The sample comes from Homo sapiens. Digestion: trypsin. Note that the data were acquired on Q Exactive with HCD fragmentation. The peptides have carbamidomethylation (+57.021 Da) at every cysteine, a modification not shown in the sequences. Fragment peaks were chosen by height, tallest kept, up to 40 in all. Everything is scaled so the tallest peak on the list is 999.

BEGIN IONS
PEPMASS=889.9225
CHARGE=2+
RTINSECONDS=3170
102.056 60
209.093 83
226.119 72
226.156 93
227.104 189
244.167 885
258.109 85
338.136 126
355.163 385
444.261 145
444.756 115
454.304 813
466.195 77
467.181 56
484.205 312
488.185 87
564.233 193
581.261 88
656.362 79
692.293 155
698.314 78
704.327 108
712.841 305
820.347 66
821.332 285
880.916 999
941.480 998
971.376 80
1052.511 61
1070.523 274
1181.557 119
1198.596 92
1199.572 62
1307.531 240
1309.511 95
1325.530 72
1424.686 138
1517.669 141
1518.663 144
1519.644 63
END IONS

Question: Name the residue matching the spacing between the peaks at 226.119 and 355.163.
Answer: The match is glutamate (E): gap 129.044, residue mass 129.043.

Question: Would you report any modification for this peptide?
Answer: The answer is no.

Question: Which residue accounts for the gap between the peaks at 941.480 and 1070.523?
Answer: The difference is 129.043, which corresponds to glutamate (E), residue mass 129.043.

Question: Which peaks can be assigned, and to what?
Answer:
244.167  y2 +PK
454.304  y4 +PL
656.362  y6 +SD
941.480  y9 +PGM
1070.523  y10 +E
1424.686  y13 +PEQ
712.841  y13(2+)
226.119  b2 +QP
355.163  b3 +E
581.261  b5 +PE
1325.530  b12
226.156  y2-H2O
1052.511  y10-H2O
1181.557  y11-NH3
704.327  y13-NH3(2+)
209.093  b2-NH3
338.136  b3-NH3
564.233  b5-NH3
692.293  b6-NH3
820.347  b7-H2O
821.332  b7-NH3
1307.531  b12-H2O
1517.669  b14-H2O
880.916  precursor-H2O(2+)
227.104  PE internal
258.109  EQ internal
484.205  EPEQ internal
488.185  PGMSD internal
102.056  immonium E
1518.663  b14-H2O 13C

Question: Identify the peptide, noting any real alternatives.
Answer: QPEPEQEPGMSDPLPK 99%

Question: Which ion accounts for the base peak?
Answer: The ion precursor-H2O(2+) accounts for m/z 880.916: the whole peptide after loss of water.

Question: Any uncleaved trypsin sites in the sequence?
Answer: Count: 0.

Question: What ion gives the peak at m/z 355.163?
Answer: The peak at m/z 355.163 comes from b3, that is, the first 3 residues (QPE), charge 1+.